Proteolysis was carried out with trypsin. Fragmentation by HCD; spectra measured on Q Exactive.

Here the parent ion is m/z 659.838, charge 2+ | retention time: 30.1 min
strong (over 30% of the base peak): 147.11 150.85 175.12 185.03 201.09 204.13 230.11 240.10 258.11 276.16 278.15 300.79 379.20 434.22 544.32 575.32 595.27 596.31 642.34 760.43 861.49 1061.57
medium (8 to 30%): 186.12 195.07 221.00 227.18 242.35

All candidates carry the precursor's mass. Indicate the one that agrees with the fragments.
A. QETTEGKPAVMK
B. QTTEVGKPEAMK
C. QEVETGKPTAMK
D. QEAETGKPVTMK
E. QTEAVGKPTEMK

D, namely QEAETGKPVTMK.

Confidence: almost certain
Marked peaks:
147.11	y1
186.12	internal-GK
201.09	internal-EA
230.11	a2
240.10	b2-H2O
258.11	b2
278.15	y2
379.20	y3
575.32	y5
760.43	y7
861.49	y8
1061.57	y10